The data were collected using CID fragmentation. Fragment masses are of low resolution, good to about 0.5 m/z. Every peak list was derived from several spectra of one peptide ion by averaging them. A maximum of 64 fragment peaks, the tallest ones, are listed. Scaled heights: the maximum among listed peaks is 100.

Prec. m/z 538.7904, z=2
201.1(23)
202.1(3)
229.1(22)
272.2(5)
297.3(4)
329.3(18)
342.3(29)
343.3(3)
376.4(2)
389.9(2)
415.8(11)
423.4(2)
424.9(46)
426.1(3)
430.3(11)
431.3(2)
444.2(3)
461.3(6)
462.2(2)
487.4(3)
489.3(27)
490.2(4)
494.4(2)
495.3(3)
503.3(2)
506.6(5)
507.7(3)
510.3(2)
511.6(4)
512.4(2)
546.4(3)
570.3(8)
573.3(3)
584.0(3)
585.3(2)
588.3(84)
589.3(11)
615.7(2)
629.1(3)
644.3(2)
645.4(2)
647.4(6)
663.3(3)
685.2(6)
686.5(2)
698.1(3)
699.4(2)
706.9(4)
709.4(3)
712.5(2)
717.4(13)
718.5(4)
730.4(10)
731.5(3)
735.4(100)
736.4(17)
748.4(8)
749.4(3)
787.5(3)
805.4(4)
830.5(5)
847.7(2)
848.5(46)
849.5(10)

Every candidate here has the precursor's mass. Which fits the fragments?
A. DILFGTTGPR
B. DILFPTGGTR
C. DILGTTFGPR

Choose A, DILFGTTGPR. Series b and y, matched ions: 14 for A, 8 for B and 9 for C.

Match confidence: almost certain
Ions assigned:
201.1 a2
229.1 b2
272.2 y2
329.3 y3
342.3 b3
415.8 y8-H2O(2+)
424.9 y8(2+)
430.3 y4
431.3 y4 M+1
461.3 a4
489.3 b4
490.2 b4 M+1
546.4 b5
570.3 y6-H2O
588.3 y6
589.3 y6 M+1
647.4 b6
717.4 y7-H2O
718.5 y7-H2O M+1
730.4 b7-H2O
731.5 b7-H2O M+1
735.4 y7
736.4 y7 M+1
748.4 b7
749.4 b7 M+1
787.5 b8-H2O
805.4 b8
830.5 y8-H2O
848.5 y8
849.5 y8 M+1